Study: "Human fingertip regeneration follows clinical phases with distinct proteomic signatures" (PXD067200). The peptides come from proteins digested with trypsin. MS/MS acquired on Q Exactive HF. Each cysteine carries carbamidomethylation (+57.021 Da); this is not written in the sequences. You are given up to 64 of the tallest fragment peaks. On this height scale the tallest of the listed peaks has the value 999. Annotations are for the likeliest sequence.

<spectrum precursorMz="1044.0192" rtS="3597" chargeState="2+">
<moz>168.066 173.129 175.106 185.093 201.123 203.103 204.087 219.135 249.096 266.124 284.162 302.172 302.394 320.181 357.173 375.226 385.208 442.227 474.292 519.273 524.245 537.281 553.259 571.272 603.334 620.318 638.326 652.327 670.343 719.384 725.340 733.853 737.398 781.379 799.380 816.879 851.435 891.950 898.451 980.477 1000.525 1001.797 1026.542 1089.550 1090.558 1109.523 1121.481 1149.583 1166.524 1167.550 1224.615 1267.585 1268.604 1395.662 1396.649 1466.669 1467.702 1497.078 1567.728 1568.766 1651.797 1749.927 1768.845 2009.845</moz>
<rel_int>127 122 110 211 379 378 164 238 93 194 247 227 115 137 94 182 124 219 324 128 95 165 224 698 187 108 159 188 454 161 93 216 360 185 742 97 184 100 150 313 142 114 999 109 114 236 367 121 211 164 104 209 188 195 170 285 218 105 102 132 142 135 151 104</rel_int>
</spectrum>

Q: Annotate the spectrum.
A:
- 201.123: y2-H2O
- 219.135: y2
- 249.096: b2-NH3
- 266.124: b2
- 302.172: y3-H2O
- 320.181: y3
- 519.273: b5-H2O
- 537.281: b5
- 603.334: y6-H2O
- 620.318: b6-H2O
- 638.326: b6
- 719.384: b7-H2O
- 725.340: b14-NH3++
- 733.853: b14++
- 737.398: b7
- 851.435: b8
- 980.477: b9
- 1089.550: y11-H2O
- 1090.558: y11-H2O isotope
- 1109.523: b10
- 1166.524: b11
- 1267.585: b12
- 1395.662: b13
- 1466.669: b14
- 1567.728: b15

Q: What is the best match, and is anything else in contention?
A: HQGTITVNEEGTQATTVTTV [0.99]

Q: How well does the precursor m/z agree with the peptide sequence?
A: The deviation from the calculated m/z of 1044.0162 is +2.9 ppm.

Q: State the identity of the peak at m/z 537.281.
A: m/z 537.281 = b5; the first 5 residues (HQGTI), charge 1+.

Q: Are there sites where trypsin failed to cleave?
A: No missed cleavages.